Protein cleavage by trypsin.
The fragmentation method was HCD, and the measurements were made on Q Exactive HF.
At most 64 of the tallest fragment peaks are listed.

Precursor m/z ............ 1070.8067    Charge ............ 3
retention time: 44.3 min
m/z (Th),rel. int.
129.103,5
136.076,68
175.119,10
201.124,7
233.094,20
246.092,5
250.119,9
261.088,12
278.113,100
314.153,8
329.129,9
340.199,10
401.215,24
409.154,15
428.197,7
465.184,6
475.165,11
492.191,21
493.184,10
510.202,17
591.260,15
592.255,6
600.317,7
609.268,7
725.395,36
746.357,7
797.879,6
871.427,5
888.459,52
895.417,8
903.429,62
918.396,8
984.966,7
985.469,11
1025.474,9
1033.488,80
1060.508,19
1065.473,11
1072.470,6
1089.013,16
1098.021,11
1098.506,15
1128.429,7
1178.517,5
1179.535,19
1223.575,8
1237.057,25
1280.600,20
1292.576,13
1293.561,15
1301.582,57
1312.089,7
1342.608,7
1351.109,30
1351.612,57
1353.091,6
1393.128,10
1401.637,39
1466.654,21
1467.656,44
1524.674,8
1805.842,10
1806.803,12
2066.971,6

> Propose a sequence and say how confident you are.
YNMTVEDYEPYPNKGEGYGDYPNLPER - 99%

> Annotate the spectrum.
imm Y = 136.076 | y1 = 175.119 | int TV = 201.124 | int MT = 233.094 | int NM = 246.092 | a2 = 250.119 | b2-NH3 = 261.088 | b2 = 278.113 | int PNK = 340.199 | y3 = 401.215 | b3 = 409.154 | b4-H2O = 492.191 | b4-NH3 = 493.184 | b4 = 510.202 | b5-H2O = 591.260 | b5-NH3 = 592.255 | int PYPNK = 600.317 | b5 = 609.268 | y6 = 725.395 | y14++ = 797.879 | y7-NH3 = 871.427 | y7 = 888.459 | y16++ = 903.429 | y17++ = 984.966 | y8-H2O = 985.469 | y18++ = 1033.488 | y9 = 1060.508 | y19-H2O++ = 1089.013 | y19++ = 1098.021 | b9-NH3 = 1128.429 | y20++ = 1179.535 | y10 = 1223.575 | y21++ = 1237.057 | y11 = 1280.600 | y22-H2O++ = 1292.576 | y22++ = 1301.582 | y23-NH3++ = 1342.608 | y23++ = 1351.109 | y23++ isotope = 1351.612 | y24-NH3++ = 1393.128 | y24++ = 1401.637 | y13 = 1466.654 | y16 = 1805.842

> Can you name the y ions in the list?
y1, y3, y6, y7, y9, y10, y11, y13, y14, y16, y17, y18, y19, y20, y21, y22, y23 and y24.